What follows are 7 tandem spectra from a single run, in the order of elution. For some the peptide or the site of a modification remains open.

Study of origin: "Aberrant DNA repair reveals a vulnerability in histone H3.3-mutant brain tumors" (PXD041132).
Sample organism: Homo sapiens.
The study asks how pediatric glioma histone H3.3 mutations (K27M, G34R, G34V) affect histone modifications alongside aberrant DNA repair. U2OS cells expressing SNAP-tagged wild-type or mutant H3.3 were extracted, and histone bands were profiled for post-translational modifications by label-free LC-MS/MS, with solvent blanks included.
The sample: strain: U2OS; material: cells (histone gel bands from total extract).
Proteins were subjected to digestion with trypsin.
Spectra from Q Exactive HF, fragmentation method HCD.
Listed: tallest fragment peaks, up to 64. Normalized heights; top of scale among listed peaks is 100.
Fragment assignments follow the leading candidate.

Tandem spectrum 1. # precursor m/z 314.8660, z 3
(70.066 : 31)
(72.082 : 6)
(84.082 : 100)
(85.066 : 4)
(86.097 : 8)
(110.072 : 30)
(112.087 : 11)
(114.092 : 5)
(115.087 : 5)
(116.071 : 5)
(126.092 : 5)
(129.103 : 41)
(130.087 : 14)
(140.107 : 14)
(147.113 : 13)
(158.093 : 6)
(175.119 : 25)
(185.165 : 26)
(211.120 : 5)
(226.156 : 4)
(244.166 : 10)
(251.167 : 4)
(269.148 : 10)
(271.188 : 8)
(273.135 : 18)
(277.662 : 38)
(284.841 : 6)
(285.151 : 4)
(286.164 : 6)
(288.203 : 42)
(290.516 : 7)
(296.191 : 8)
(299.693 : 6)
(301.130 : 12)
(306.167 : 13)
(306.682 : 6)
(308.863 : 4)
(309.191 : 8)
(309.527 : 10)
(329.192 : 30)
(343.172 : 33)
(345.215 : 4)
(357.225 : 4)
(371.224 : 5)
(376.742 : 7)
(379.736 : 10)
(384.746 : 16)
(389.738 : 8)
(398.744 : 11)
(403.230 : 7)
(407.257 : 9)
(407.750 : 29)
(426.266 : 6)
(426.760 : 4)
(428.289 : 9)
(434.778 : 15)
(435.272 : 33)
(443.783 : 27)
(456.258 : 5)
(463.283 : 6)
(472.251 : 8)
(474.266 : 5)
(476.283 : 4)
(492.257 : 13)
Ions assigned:
70.066 → imm(P)
84.082 → imm(K-17)
112.087 → imm(R-17)
116.071 → y2-17^2+
129.103 → y1-18
130.087 → y1-17
147.113 → y1
299.693 → b4^2+
308.863 → precursor-18^3+
309.191 → precursor-17^3+
345.215 → y3
371.224 → y6-17^2+
379.736 → y6^2+
389.738 → b6-18^2+
398.744 → b6^2+
Match: K[Propionyl]RTRPTK (30%)

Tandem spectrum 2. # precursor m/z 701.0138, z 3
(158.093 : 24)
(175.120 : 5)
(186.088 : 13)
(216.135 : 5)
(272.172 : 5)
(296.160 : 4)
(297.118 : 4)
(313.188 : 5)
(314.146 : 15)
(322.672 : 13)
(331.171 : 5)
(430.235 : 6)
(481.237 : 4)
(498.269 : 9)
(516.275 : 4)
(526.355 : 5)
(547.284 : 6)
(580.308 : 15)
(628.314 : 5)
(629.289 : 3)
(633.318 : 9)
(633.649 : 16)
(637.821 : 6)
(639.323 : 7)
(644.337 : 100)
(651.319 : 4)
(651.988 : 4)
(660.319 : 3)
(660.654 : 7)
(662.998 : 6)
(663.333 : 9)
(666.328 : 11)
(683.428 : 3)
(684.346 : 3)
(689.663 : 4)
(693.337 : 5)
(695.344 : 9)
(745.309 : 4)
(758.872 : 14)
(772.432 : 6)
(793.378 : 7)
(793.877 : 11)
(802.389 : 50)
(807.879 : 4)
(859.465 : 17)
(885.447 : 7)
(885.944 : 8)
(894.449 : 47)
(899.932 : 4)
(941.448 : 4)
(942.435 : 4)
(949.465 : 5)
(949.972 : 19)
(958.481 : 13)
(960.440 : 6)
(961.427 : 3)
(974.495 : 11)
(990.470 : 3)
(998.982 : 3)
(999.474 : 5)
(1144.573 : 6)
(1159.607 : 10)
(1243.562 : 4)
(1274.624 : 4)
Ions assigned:
158.093 → a2
175.120 → y1
186.088 → b2
216.135 → internal SK
272.172 → y2
297.118 → b3-17
313.188 → internal SKP
314.146 → b3
322.672 → y6^2+
430.235 → y8^2+
547.284 → y5
580.308 → y11^2+
639.323 → y17^3+
644.337 → y6
695.344 → precursor-17^3+
772.432 → y7
793.378 → y15-17^2+
793.877 → y15-17^2+ isotope
859.465 → y8
885.447 → y16-18^2+
885.944 → y16-17^2+
894.449 → y16^2+
942.435 → b8
949.972 → y17-17^2+
958.481 → y17^2+
974.495 → y9
1159.607 → y11
Match: NAQK[Carbamidomethyl]SNQNGKDSKPSSTPR (30%) / NAQKSNQNGK[Carbamidomethyl]DSKPSSTPR (5%)

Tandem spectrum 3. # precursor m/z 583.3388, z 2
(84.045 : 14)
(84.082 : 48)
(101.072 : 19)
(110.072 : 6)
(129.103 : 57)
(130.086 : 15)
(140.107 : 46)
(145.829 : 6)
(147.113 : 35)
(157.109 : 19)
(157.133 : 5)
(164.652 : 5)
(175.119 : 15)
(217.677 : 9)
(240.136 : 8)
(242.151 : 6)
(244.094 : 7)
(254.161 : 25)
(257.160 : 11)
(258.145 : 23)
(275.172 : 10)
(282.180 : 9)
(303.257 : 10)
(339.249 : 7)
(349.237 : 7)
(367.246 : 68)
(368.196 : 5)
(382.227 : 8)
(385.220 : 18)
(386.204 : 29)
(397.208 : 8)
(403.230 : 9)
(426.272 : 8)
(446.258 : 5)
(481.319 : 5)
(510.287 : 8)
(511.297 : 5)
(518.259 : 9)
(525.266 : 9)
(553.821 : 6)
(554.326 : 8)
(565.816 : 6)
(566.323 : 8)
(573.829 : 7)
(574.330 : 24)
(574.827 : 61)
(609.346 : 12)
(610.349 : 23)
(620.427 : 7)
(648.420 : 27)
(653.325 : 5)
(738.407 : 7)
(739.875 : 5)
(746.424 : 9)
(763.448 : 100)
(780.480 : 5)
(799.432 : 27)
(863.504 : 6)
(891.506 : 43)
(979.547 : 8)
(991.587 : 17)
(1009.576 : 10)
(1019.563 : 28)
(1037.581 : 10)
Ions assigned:
84.045 → imm(Q-17)
84.082 → imm(K-17)
101.072 → imm(Q)
129.103 → y1-18
130.086 → y1-17
147.113 → y1
244.094 → internal DQ
254.161 → b2
257.160 → y2-18
258.145 → y2-17
275.172 → y2
282.180 → internal PK[Propionyl]
339.249 → a3
349.237 → b3-18
367.246 → b3
382.227 → b6^2+
385.220 → y3-18
386.204 → y3-17
397.208 → internal PK[Propionyl]D
403.230 → y3
446.258 → b7^2+
510.287 → b8^2+
518.259 → y4
525.266 → internal PK[Propionyl]DQ
574.330 → precursor-18^2+
574.827 → precursor-17^2+
620.427 → a5
648.420 → b5
653.325 → internal PK[Propionyl]DQQ
746.424 → b6-17
763.448 → b6
799.432 → y6
891.506 → b7
1009.576 → y8
1019.563 → b8
Match: RPLPK[Propionyl]DQQK (90%)
Share of listed intensity explained: 74%

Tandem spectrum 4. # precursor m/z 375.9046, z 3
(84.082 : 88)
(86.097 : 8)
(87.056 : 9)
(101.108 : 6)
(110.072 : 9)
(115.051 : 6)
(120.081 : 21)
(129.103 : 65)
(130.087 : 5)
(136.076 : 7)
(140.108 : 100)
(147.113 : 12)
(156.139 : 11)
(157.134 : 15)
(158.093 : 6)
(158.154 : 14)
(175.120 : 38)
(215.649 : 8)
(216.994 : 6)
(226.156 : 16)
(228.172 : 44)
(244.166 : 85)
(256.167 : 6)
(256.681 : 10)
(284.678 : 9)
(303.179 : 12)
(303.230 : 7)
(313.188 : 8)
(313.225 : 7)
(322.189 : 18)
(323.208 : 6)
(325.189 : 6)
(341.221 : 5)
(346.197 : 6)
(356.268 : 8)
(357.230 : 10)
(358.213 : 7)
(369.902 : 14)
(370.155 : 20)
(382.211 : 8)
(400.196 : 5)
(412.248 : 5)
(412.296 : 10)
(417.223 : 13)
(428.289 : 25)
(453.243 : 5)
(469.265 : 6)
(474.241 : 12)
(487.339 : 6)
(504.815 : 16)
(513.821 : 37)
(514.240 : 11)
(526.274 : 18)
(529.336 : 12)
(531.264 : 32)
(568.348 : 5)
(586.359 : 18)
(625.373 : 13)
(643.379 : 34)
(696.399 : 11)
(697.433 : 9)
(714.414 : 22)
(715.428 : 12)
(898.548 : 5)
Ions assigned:
84.082 → imm(K-17)
101.108 → imm(K)
129.103 → y1-18
130.087 → y1-17
147.113 → y1
226.156 → y2-18
228.172 → b2
244.166 → y2
256.167 → y4-18^2+
284.678 → y5-18^2+
313.188 → y6-18^2+
369.902 → precursor-18^3+
412.296 → b3
428.289 → y3
504.815 → y9-18^2+
513.821 → y9^2+
529.336 → y4
568.348 → y5-18
586.359 → y5
625.373 → y6-18
643.379 → y6
714.414 → y7
898.548 → y8
Match: VKK[Propionyl]AGGTK[Propionyl]PK (85%)
Share of listed intensity explained: 51%

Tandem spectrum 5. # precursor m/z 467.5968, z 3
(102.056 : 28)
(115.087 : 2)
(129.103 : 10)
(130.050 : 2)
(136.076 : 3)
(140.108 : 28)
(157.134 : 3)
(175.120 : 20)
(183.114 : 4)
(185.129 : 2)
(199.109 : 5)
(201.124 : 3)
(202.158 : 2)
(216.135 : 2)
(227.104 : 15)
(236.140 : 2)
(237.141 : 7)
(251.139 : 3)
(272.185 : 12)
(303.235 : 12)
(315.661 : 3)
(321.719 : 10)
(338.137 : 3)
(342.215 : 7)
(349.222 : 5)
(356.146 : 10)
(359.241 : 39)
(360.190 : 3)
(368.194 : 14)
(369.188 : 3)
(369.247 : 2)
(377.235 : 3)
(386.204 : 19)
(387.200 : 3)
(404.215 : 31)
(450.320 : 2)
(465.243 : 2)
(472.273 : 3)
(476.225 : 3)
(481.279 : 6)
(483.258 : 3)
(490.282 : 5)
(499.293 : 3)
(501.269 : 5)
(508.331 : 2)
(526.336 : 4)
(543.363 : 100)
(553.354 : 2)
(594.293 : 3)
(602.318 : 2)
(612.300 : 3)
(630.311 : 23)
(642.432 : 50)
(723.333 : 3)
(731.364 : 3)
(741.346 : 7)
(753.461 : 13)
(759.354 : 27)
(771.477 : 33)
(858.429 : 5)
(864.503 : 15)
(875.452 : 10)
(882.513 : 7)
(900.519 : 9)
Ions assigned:
102.056 → imm(E)
157.134 → internal AI-28
175.120 → y1
185.129 → internal AI
251.139 → b5^2+
272.185 → y4^2+
315.661 → b6^2+
321.719 → y5^2+
342.215 → y2-17
359.241 → y2
369.247 → internal AIK[Propionyl]
377.235 → y6-18^2+
465.243 → b9^2+
501.269 → b5
526.336 → y4-17
543.363 → y4
612.300 → b6-18
630.311 → b6
642.432 → y5
741.346 → b7-18
753.461 → y6-18
759.354 → b7
771.477 → y6
858.429 → b8
882.513 → y7-18
900.519 → y7
Match: SVASREEVAIK[Propionyl]R (90%)
Share of listed intensity explained: 62%

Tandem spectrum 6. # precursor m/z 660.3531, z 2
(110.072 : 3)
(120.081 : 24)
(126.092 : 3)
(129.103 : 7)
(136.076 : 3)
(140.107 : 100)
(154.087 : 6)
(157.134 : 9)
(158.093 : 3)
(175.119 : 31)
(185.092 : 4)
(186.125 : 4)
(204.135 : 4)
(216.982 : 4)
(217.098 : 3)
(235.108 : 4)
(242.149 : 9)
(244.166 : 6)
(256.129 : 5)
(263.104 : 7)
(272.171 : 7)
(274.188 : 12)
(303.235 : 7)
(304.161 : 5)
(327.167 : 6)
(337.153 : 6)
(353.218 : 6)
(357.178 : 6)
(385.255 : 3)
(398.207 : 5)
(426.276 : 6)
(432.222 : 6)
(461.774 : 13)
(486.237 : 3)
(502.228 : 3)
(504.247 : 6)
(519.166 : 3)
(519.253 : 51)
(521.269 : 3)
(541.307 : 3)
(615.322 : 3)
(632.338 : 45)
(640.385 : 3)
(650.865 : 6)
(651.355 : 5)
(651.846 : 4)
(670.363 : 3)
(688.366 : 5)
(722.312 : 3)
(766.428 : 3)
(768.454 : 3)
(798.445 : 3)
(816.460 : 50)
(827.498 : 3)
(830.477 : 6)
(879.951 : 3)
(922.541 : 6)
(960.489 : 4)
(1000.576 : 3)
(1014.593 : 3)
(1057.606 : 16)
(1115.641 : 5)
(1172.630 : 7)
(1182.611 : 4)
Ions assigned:
120.081 → imm(F)
158.093 → y1-17
175.119 → y1
235.108 → a2
242.149 → internal GK[Propionyl]
263.104 → b2
304.161 → y2
357.178 → internal DGK[Propionyl]
432.222 → y3
486.237 → b4-18
502.228 → y4-17
504.247 → b4
519.253 → y4
632.338 → y5
651.846 → precursor-17^2+
670.363 → b5-18
688.366 → b5
798.445 → y6-18
816.460 → y6
1000.576 → y7
1057.606 → y8
1172.630 → y9
Match: FDGK[Propionyl]K[Propionyl]ISQER (90%)
Share of listed intensity explained: 49%

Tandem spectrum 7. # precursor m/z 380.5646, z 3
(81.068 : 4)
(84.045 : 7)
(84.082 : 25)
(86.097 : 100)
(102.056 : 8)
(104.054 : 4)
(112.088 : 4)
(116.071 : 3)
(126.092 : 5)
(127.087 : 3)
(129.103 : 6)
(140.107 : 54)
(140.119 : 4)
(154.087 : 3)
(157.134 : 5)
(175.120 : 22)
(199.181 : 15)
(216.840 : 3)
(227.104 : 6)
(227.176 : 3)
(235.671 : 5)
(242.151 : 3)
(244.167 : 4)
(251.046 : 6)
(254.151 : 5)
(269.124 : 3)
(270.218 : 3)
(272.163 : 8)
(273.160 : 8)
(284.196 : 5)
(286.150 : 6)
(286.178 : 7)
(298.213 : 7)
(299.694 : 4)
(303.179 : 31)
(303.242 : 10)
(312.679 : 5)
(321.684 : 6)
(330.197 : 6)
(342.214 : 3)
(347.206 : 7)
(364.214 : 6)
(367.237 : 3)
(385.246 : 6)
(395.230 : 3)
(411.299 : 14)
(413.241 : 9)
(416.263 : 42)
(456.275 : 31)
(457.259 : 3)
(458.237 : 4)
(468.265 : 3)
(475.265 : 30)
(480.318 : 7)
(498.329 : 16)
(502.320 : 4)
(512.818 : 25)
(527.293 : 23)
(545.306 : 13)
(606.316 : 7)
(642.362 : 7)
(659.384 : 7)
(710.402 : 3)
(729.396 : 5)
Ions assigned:
84.045 → imm(E-18)
86.097 → imm(L/I)
102.056 → imm(E)
112.088 → imm(R-17)
175.120 → y1
199.181 → a2
227.104 → internal PE
227.176 → b2
242.151 → internal IQ
244.167 → internal K[Propionyl]S-28
254.151 → internal K[Propionyl]S-18
270.218 → internal LK[Propionyl]-28
272.163 → internal K[Propionyl]S
273.160 → y4^2+
286.150 → y2-17
298.213 → internal LK[Propionyl]
303.179 → y2
312.679 → y5-18^2+
321.684 → y5^2+
367.237 → internal LK[Propionyl]S-18
385.246 → internal LK[Propionyl]S
411.299 → b3
416.263 → y3
457.259 → y7^2+
480.318 → b4-18
498.329 → b4
527.293 → y4-18
545.306 → y4
642.362 → y5
729.396 → y6
Match: ILK[Propionyl]SPEIQR (90%)
Share of listed intensity explained: 56%